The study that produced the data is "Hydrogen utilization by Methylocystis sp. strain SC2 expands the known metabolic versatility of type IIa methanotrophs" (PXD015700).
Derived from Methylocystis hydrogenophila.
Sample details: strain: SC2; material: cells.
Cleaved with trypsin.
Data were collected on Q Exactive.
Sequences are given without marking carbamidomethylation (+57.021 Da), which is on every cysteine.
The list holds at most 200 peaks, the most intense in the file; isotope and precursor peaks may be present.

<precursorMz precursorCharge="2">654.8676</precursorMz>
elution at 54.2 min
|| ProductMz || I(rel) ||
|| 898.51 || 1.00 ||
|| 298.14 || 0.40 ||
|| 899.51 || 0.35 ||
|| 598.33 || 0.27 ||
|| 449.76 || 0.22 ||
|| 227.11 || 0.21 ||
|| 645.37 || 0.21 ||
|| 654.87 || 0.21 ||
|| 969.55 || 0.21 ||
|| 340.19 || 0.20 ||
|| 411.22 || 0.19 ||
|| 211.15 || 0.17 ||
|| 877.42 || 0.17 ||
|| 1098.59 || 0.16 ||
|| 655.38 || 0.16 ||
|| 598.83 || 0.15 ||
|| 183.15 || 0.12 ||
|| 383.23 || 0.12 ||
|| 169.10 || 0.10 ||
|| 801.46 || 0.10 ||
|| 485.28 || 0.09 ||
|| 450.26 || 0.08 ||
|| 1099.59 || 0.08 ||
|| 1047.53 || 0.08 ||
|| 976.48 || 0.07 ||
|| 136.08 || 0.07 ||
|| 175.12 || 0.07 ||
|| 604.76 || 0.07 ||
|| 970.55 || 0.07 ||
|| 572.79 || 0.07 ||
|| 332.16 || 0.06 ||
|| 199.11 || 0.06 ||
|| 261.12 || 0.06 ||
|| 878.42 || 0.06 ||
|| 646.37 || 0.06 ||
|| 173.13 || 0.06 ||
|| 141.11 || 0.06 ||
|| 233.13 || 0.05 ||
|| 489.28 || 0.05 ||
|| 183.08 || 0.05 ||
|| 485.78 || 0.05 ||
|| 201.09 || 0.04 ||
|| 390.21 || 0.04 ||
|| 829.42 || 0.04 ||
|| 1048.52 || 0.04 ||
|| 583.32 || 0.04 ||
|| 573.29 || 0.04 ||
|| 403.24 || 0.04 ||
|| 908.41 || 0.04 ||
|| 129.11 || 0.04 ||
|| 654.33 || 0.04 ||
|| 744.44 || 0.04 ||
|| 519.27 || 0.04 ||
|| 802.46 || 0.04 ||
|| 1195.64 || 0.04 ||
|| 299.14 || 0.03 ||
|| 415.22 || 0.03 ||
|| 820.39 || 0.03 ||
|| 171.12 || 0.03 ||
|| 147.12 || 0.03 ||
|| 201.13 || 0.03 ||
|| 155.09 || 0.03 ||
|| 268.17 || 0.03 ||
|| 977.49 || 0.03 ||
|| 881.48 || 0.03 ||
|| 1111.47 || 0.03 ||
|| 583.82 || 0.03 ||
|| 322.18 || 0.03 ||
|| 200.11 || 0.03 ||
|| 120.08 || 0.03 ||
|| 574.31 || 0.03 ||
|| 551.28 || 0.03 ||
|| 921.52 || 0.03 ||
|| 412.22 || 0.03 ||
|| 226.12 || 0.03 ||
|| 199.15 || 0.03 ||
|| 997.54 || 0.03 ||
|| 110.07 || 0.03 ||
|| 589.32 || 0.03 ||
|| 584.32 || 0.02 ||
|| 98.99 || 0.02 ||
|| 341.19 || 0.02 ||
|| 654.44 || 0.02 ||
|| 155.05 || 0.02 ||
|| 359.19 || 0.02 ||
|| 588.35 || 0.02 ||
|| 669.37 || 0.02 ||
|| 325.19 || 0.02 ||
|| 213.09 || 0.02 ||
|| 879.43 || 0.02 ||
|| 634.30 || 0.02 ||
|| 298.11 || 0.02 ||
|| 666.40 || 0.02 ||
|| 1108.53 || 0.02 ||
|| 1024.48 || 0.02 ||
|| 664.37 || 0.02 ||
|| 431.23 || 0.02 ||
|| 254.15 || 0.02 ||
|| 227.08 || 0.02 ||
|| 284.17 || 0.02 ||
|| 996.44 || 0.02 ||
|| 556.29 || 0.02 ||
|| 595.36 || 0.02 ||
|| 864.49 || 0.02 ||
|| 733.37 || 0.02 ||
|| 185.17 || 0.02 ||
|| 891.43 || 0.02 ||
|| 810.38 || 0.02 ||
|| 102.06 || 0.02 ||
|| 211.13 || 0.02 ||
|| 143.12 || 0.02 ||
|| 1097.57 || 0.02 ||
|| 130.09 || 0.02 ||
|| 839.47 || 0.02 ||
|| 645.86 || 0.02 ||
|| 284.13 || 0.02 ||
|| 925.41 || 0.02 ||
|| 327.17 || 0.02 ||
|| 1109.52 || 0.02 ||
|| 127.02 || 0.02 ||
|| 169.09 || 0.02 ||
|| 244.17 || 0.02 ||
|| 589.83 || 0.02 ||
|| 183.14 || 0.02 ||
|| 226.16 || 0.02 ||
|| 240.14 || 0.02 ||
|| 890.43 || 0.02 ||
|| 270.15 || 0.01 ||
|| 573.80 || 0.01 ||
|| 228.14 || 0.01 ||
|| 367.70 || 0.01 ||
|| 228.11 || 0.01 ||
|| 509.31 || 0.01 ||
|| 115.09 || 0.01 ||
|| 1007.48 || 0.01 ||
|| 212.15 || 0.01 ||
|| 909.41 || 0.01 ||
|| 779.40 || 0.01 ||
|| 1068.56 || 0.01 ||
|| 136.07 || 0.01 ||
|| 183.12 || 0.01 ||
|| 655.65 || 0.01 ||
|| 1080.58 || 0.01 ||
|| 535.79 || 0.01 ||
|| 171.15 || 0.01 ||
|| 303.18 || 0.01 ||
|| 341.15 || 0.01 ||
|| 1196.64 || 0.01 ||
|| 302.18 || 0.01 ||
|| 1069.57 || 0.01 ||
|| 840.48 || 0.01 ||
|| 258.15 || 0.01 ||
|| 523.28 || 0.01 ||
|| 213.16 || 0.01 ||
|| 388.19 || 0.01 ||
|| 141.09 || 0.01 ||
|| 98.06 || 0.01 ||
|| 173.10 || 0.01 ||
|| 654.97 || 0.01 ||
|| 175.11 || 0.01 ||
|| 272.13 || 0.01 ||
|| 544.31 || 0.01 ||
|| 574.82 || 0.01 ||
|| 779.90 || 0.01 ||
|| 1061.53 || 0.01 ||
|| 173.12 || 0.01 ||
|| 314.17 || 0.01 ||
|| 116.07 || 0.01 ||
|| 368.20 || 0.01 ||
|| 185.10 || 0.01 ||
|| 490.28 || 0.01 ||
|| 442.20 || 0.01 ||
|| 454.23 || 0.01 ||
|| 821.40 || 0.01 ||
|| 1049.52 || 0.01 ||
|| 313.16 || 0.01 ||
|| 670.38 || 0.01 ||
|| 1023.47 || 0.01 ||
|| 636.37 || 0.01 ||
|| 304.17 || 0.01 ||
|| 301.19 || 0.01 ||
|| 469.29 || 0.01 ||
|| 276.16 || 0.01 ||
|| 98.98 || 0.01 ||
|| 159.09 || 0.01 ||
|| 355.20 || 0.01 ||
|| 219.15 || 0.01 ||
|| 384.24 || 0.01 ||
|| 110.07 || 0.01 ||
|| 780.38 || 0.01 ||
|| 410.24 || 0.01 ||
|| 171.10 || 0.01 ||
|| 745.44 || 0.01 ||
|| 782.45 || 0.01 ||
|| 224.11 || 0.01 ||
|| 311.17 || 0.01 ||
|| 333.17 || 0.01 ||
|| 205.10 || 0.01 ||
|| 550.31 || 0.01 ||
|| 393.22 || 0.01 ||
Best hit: LPEAPGVGVVSQR [99%]
Formula: C57H97N17O18
Mass error: +0.7 ppm
Intensity explained: 52%
From protein: Isoleucine--tRNA ligase (ileS, A0A3G8M7B3)
Neutral mass: 1307.721 Da
Ion assignments: int. PEA 298.14, int. PEA M+1 299.14, y2 303.18, int. PGVG 311.17, b3-H2O 322.18, int. APGV 325.19, b3 340.19, a4 383.23, a4 M+1 384.24, y3 390.21, b4-H2O 393.22, b4 411.22, y9++ 449.76, y9++ M+1 450.26, y10++ 485.28, y10++ M+1 485.78, y4 489.28, y4 M+1 490.28, int. PEAPGV 551.28, y12-H2O++ 589.32, y12-H2O++ M+1 589.83, y12++ 598.33, y12++ M+1 598.83, y6 645.37, precursor-H2O++ 645.86, y6 M+1 646.37, precursor++ 654.87, b7 664.37, y7 744.44, y7 M+1 745.44, y8 801.46, y8 M+1 802.46, y9-NH3 881.48, y9 898.51, y9 M+1 899.51, y10 969.55, y10 M+1 970.55, y11-H2O 1080.58, y11 1098.59, y11 M+1 1099.59, y12 1195.64, y12 M+1 1196.64